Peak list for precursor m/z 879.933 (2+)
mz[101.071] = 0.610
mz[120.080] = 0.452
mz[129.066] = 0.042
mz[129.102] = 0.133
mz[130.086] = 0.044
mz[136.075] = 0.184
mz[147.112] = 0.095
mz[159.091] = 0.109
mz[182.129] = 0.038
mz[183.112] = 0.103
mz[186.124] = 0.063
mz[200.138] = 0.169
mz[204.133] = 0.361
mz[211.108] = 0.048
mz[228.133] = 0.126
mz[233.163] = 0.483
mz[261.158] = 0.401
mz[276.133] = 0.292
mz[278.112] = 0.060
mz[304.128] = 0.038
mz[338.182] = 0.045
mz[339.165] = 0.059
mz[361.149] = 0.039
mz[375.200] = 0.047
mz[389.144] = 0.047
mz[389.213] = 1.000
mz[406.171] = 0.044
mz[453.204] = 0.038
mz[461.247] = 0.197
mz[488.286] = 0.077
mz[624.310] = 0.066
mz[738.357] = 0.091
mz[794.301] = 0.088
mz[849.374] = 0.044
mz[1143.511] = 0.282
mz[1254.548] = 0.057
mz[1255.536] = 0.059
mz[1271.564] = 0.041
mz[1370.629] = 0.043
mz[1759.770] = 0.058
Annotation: 147.112 y1 +K, 204.133 y2 +G, 461.247 y4 +AW, 624.310 y5 +Y, 738.357 y6 +N, 1143.511 y10, 1271.564 y11 +Q, 1370.629 y12 +V, 261.158 b2 +LF, 389.213 b3 +Q, 488.286 b4 +V, 129.102 y1-H2O, 130.086 y1-NH3, 186.124 y2-H2O, 849.374 y7-NH3, 1254.548 y11-NH3, 233.163 a2, 200.138 int(QV-CO), 228.133 int(QV), 276.133 int(FQ), 278.112 int(NY), 375.200 int(FQV), 406.171 int(YQN), 101.071 immonium Q, 120.080 immonium F, 136.075 immonium Y, 159.091 immonium W
Putative IDs:
1. LFQVQGGYQNYAWGK: confident
Monoisotopic mass: 1757.8526 Da
Bonds covered: 9 of 14
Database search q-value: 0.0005

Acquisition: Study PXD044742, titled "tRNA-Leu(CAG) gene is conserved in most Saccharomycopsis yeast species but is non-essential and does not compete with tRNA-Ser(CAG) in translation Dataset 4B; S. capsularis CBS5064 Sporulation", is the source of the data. Sample: Saccharomycopsis capsularis. Cells scraped from sporulation plates; PreOmics iST lysis, reduction, alkylation, LysC/trypsin digestion, with or without iST fractionation; C18 nanoLC (60 or 180 min) on Q Exactive, data-dependent top-12 HCD. The sample: strain: CBS 5064; material: cells; treatment: sporulation conditions; medium: YM agar; time: 24 days at 25 °C. The peptides result from digestion with trypsin. Measured on Q Exactive. Multiply charged fragments may be listed at their singly charged m/z, since the data were charge-deconvoluted.